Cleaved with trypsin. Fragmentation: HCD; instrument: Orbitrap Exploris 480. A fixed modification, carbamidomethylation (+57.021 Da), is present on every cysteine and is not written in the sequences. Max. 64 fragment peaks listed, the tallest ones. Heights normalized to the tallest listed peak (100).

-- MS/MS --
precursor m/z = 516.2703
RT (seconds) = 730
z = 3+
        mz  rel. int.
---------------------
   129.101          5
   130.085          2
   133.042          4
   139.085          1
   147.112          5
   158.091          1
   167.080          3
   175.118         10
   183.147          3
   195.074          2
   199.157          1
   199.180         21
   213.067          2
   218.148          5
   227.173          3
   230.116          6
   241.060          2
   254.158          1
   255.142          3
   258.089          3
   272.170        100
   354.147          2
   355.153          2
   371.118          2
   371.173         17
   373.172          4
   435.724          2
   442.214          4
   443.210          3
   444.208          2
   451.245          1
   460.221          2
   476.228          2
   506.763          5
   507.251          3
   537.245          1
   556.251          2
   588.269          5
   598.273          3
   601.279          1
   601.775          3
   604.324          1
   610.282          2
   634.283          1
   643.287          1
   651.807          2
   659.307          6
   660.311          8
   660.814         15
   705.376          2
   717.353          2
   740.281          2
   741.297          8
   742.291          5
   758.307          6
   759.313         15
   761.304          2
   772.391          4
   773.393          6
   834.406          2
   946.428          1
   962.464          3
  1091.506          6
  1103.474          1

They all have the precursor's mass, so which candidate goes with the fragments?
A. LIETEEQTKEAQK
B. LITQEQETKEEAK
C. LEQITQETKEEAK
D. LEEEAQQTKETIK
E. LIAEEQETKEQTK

Answer: B, LITQEQETKEEAK. Matched b and y fragment ions: 4 for A, 12 for B, 8 for C, 2 for D and 4 for E.

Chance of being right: 0.99
Assigned peaks: 147.11 is y1; 218.15 is y2; 476.23 is y4; 604.32 is y5; 705.38 is y6; 834.41 is y7; 962.46 is y8; 1091.51 is y9; 610.28 is y10^2; 660.81 is y11^2; 717.35 is y12^2; 227.17 is b2; 129.10 is y1-H2O; 130.09 is y1-NH3; 537.25 is y9-H2O^2; 601.28 is y10-H2O^2; 601.78 is y10-NH3^2; 651.81 is y11-H2O^2; 199.18 is a2